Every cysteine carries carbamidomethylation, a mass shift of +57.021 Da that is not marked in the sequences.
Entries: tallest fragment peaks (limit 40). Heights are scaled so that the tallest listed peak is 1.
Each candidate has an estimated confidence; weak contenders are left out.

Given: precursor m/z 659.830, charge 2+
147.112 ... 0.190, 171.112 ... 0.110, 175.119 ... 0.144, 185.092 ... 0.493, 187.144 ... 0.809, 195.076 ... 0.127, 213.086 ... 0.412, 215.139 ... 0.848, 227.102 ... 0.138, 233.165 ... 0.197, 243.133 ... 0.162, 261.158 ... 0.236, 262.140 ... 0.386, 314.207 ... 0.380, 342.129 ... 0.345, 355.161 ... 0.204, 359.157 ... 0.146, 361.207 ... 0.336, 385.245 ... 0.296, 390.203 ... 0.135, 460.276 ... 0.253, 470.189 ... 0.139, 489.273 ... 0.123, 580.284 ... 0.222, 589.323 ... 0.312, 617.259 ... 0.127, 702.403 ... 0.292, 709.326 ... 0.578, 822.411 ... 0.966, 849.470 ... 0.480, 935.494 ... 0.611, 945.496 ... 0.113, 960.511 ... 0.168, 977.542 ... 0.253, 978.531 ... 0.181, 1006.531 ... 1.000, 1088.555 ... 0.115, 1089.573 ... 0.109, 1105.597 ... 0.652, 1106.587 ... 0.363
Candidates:
* DPEQFIEVVN[Deamidated]K (0.99)
PTMs: deamidation on N10
Molecular formula: C59H91N13O21
Theoretical neutral mass: 1317.6452 Da
Matched intensity: 40%
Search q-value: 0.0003
Measured neutral mass: 1317.645 Da
Marked peaks:
y1 147.112
a2 185.092
b2-H2O 195.076
b2 213.086
y2 262.140
b3 342.129
internal-PEQ 355.161
y3 361.207
internal-FIE 390.203
y4 460.276
b4 470.189
y8²⁺ 489.273
y5 589.323
b5 617.259
y6 702.403
y7 849.470
y8-NH3 960.511
y8 977.542
y9-H2O 1088.555
y9 1106.587

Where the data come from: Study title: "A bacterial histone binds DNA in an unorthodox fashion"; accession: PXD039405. Experimental condition: organism: Bdellovibrio bacteriovorus; material: cells; extract: whole cell extract; method: Q Exactive, HCD, 120 min gradient. Proteins were cut into peptides with trypsin. Ion dissociation was performed by HCD.